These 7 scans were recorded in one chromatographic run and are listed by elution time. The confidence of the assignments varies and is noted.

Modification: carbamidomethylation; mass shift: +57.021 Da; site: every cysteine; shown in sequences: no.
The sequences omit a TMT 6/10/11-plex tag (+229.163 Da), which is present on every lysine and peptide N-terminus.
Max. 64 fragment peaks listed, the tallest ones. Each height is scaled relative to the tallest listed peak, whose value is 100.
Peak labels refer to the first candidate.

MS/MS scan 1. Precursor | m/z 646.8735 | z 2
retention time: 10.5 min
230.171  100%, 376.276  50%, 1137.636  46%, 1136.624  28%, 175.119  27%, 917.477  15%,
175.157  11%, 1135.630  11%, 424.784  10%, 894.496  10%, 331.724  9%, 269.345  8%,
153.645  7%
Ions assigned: nothing assigned
Top hit: no confident match

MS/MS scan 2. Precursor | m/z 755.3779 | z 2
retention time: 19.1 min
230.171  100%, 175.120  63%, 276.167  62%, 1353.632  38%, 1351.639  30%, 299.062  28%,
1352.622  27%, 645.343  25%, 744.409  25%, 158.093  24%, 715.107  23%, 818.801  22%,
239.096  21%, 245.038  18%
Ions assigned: nothing assigned
Top hit: no reliable match

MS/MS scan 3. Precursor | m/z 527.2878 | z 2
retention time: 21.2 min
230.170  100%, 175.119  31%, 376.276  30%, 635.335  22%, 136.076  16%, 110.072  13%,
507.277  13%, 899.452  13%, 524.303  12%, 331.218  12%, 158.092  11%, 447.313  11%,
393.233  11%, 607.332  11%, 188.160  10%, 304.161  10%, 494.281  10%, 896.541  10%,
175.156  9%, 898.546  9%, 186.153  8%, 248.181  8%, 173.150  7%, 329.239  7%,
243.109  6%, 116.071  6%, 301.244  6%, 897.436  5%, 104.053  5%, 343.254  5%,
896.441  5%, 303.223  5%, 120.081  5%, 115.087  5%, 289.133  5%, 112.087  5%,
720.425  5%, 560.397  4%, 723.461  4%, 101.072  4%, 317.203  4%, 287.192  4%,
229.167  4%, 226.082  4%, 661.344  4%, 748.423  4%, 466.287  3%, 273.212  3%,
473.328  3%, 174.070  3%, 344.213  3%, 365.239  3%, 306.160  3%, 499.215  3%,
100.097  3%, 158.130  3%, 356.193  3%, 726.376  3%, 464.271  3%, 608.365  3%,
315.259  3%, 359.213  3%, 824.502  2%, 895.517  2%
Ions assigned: nothing assigned
Top hit: not identified

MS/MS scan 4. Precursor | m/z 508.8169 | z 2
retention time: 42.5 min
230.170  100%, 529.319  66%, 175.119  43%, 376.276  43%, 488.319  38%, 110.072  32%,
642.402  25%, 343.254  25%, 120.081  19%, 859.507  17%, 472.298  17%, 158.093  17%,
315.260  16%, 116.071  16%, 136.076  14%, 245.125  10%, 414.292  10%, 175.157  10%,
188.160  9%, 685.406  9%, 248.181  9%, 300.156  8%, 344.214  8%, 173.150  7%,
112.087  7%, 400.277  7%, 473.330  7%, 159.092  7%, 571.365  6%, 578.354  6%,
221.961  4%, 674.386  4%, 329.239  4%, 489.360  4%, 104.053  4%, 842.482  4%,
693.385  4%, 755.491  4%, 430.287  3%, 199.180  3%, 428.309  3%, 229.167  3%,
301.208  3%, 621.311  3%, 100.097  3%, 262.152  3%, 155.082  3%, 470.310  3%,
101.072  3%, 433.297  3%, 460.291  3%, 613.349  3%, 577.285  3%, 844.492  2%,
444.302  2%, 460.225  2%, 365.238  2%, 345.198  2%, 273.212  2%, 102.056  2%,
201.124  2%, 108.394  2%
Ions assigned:
m/z 175.119: y1 +R
m/z 262.152: y2 +S
m/z 488.319: y4 +LI
m/z 674.386: y6 +AD
m/z 343.254: b1 +L
m/z 414.292: b2 +A
m/z 529.319: b3 +D
m/z 642.402: b4 +L
m/z 755.491: b5 +I
m/z 158.093: y1-NH3
m/z 245.125: y2-NH3
m/z 470.310: y4-H2O
m/z 315.260: a1
m/z 300.156: internal-ADL
m/z 112.087: imm(R-NH3)
m/z 230.170: tag ion
Top hit: LADLISR
Confidence in the match: 75%

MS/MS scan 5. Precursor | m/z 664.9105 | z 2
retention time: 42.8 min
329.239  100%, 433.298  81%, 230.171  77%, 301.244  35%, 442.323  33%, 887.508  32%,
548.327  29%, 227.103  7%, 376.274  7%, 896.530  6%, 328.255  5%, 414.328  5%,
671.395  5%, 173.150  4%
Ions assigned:
m/z 376.274: y1 +K
m/z 433.298: y2 +G
m/z 887.508: y6
m/z 329.239: b1 +V
m/z 442.323: b2 +L
m/z 896.530: b6
m/z 301.244: a1
m/z 414.328: a2
m/z 230.171: tag ion
Top hit: VLVM[+15.9949]HAGK
Confidence in the match: 40%

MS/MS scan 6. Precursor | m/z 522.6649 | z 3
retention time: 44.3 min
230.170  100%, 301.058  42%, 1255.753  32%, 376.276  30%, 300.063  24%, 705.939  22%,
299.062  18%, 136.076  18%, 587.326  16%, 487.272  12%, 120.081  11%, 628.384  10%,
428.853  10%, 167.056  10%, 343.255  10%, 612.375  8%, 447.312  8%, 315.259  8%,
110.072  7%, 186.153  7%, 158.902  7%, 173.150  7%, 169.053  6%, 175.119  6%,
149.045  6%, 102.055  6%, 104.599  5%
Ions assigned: nothing assigned
Top hit: no reliable match

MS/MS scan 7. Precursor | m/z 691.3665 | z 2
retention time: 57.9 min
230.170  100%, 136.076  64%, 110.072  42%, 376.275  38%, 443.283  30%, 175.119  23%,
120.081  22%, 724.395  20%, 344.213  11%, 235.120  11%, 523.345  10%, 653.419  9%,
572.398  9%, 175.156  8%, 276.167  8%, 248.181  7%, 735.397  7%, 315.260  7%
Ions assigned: nothing assigned
Top hit: unidentified

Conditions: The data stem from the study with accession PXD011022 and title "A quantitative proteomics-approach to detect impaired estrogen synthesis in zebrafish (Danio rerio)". The biological material was derived from Danio rerio. Sample details: material: testis; time: 21 days exposure. Protease: trypsin. The instrument was Q Exactive.